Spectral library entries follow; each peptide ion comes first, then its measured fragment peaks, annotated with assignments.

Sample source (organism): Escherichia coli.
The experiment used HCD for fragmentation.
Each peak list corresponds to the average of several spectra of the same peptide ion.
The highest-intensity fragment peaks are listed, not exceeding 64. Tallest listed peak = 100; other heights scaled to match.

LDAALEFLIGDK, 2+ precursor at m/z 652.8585
101.071	11%
102.055	15% imm. E
104.053	19%
110.071	28%
115.087	10%
120.081	36% imm. F
129.102	38% y1-H2O
130.086	50% y1-NH3
136.076	34%
143.118	14%
147.113	36% y1
157.097	20%
157.134	19%
159.077	16%
169.134	21%
173.092	13%
175.107	43%
175.120	30%
183.113	28%
185.092	62%
185.128	16%
187.072	16%
187.144	26%
197.129	23%
201.123	51% a2
203.103	52%
211.144	15%
215.139	38%
218.150	20%
228.134	11%
229.118	100% b2
243.134	23%
244.129	20% y2-H2O
254.150	12%
256.166	10% AAL internal
258.108	24% DAA internal
261.160	12%
268.165	13%
298.176	46%
300.155	57% b3
319.161	44% y3
325.187	15%
331.234	21%
343.198	10% a4
357.214	14%
369.213	13%
371.192	19% b4
399.224	13% LIGD internal
430.303	10%
432.245	36% y4
468.282	10%
545.331	17% y5
632.397	26%
644.329	15%
692.397	24% y6
745.482	22%
746.474	13%
816.519	30%
821.440	26% y7
887.556	26%
934.525	21% y8
988.604	26%
1005.565	10% y9
1076.594	13% y10
Conf.: 0.99

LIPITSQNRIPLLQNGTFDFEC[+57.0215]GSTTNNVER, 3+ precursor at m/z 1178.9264
242.150	8% LQ internal
304.162	30% y2
312.192	24% PIT internal
517.274	21% y4
560.827	19%
631.316	29% y5
681.399	13%
732.364	36% y6
833.411	40% y7
882.513	32%
911.516	50%
920.445	29% y8
977.465	90% y9
986.494	14%
1108.686	28% a10
1136.687	58% b10
1137.480	100%
1200.055	21% y21^2+
1234.733	31%
1266.536	71% y11
1361.786	25%
1413.609	75% y12
1499.712	27%
1528.635	63% y13
1549.736	28% y27^2+
1646.292	16% y29-NH3^2+
1654.803	60% y29^2+
1675.708	42% y14
1833.781	17% y16
1948.811	20%
Conf.: 0.99

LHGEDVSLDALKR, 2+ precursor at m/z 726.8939
110.072	22% imm. H
129.103	15%
130.087	3%
133.622	5%
133.734	2%
138.067	2%
147.113	6%
166.062	29%
171.113	2%
175.120	24% y1
178.135	4%
195.089	5% HG internal
201.124	2% SL internal
207.162	2%
223.156	21% a2
234.125	26%
251.151	88% b2
303.215	2% y2
308.173	11% b3
314.174	6%
324.133	3% HGE internal
409.222	2% a4
416.300	2% y3
437.216	6% b4
439.160	4% HGED internal
484.280	2%
487.337	20% y4
517.207	2%
534.234	2% b5-H2O
538.229	3%
552.244	7% b5
601.826	5% y11^2+
602.360	5% y5
623.319	3% a6
651.312	7% b6
661.349	5% y12-H2O^2+
670.355	71% y12^2+
675.348	6%
700.370	2%
704.800	8%
705.687	4%
709.378	55%
715.451	4% y6
717.886	16% precursor-H2O^2+
738.346	2% b7
802.482	20% y7
853.375	2%
901.552	16% y8
931.427	2%
966.457	4% b9
1016.578	14% y9
1037.496	2% b10
1145.621	10% y10
1184.635	3% y11-H2O
1185.628	4% y11-NH3
1202.643	100% y11
Conf.: 0.99

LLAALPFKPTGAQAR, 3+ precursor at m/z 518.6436
110.072	20%
115.087	6% AA-CO internal
116.071	3%
120.081	38% imm. F
129.103	58%
130.087	8%
132.082	3%
136.076	23%
143.082	7% AA internal
143.118	5%
147.113	12%
149.046	5%
155.119	4%
157.134	11%
158.093	4% y1-NH3
159.092	28%
166.087	4%
169.134	6%
170.061	4%
171.114	4%
173.093	6%
173.129	3%
175.120	22% y1
183.150	6% LP-CO internal
197.129	6%
199.181	93% a2
211.145	9% LP internal
213.161	5%
215.140	12%
217.135	29% PF-CO internal
219.117	9%
227.176	39% b2
245.130	24% PF internal
249.161	11%
276.172	11% FK internal
298.214	12% b3
299.063	20%
341.257	5% a4
358.211	3% LPF internal
369.252	7% b4
374.227	4%
414.740	14% y8^2+
415.039	6%
502.276	4% y5
536.801	36% y10^2+
545.315	6%
593.343	8% y11^2+
603.323	6% y6
664.380	22% y13^2+
683.352	4% y7-NH3
700.377	100% y7
728.390	9%
821.446	9%
828.472	12% y8
975.541	8% y9
976.520	10%
1072.594	27% y10
Conf.: 0.99